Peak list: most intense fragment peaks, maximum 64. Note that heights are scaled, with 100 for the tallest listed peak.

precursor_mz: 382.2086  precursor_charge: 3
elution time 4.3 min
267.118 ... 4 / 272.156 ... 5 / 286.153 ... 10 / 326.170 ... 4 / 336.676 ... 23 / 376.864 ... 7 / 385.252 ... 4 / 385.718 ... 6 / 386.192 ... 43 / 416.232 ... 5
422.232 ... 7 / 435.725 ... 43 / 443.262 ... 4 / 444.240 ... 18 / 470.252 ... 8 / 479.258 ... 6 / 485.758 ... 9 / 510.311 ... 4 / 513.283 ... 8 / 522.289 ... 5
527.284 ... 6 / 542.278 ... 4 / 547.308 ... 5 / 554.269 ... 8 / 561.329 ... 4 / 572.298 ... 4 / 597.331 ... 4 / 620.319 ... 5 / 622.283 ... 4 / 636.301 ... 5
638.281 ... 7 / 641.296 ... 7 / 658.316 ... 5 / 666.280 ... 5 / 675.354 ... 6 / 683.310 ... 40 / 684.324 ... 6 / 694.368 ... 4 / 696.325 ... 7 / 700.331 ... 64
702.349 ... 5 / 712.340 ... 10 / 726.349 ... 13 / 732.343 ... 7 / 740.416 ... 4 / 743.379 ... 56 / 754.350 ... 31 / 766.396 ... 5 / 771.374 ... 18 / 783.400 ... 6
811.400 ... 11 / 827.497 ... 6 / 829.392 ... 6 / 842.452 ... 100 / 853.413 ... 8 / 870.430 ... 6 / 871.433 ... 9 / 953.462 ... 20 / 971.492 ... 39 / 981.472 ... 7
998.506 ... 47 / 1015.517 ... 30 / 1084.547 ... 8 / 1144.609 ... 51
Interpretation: REREEAVQK (prob. 95%)
PTMs: none; Calculated monoisotopic mass: 1143.5996 Da; Precursor mass error: +3.8 ppm; Share of listed intensity explained: 63%; Cleavages seen: 5 of 8; Neutral mass: 1143.604 Da; Residues whose order the peaks leave open: R1-E2, R3-E5
Peak annotations: 286.153 = b2, 386.192 = b6++, 435.725 = b7++, 485.758 = y8-H2O++, 554.269 = b4-NH3, 683.310 = b5-NH3, 700.331 = b5, 743.379 = a6, 754.350 = b6-NH3, 771.374 = b6, 842.452 = y7-NH3, 853.413 = b7-NH3, 870.430 = b7, 971.492 = y8-NH3, 981.472 = b8-NH3, 998.506 = b8, 1144.609 = p

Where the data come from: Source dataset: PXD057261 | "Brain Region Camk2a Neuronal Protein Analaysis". This one is from Mus musculus. Sample conditions: extract: BONCAT-labelled protein enrichment (DBCO beads). Digestion protease: trypsin. Data were collected on timsTOF Pro.